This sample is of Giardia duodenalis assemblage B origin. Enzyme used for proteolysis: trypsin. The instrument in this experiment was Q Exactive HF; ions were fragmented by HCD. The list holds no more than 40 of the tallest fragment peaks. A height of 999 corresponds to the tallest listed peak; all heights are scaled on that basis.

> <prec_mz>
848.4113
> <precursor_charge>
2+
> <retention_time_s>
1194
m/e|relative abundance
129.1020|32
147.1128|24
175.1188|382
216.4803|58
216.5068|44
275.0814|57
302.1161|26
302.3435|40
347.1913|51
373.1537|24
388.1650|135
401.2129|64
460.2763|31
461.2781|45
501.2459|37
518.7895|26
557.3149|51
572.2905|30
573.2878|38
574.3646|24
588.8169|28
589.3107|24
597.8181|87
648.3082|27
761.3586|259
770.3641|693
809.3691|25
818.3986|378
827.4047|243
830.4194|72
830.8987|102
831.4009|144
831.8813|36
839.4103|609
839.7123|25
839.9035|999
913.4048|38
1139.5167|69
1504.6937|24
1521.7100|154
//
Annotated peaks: y1 = 175.1188 | b2 = 302.1161 | b3 = 373.1537 | y3 = 401.2129 | y8(2+) = 518.7895 | y4 = 557.3149 | y10-H2O(2+) = 588.8169 | y10-NH3(2+) = 589.3107 | y10(2+) = 597.8181 | b11(2+) = 648.3082 | b13(2+) = 761.3586 | precursor-H2O(2+) = 839.4103 | precursor-NH3(2+) = 839.9035 | b10 = 1139.5167 | b13-NH3 = 1504.6937 | b13 = 1521.7100
First choice: (ac)-MQAESAPRPERPER
Probability: 99%
Modified residues: acetylation on the N-terminus
Error: -4.6 ppm
Cleavages seen: 7 of 13
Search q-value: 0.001
Neutral mass: 1694.808 Da
Order taken from the database: M1-Q2, S5-A6, P7-E10, P12-E13